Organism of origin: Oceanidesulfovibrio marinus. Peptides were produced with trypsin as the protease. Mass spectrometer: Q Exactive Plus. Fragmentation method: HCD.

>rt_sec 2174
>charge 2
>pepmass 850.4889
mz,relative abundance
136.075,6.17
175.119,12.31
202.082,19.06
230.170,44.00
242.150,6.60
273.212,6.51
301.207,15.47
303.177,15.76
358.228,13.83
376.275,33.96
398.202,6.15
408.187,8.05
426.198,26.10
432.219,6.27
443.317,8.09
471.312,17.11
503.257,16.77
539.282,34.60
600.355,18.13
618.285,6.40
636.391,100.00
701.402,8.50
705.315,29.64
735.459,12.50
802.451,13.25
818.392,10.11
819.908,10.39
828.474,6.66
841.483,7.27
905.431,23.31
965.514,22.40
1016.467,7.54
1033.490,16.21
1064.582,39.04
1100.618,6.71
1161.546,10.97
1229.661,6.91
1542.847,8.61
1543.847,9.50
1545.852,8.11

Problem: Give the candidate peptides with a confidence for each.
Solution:
- (+229.16)-AGIETTYVPYK(+229.16) [very high, 99%]

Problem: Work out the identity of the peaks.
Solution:
- 636.391: y3
- 230.170: whole tag
- 1064.582: b8
- 376.275: y1
- 965.514: b7
- 600.355: b4
- 471.312: b3
- 301.207: b1
- 358.228: b2
- 802.451: b6
- 735.459: y4
- 701.402: b5
- 443.317: a3
- 841.483: parent-H2O++
- 1229.661: y8
- 1100.618: y7
- 273.212: a1
- 136.075: imm(Y)

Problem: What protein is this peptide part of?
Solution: Tripartite tricarboxylate transporter substrate binding protein (DQK91_02530, A0A6P1ZLY3), residues 174 to 184.

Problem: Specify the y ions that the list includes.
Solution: y1, y3, y4, y7 and y8.

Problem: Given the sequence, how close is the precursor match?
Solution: The error is +2.0 ppm relative to the theoretical m/z of 850.4872.

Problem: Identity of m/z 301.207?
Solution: It is b1 at m/z 301.207: the first residue (A), charge 1+.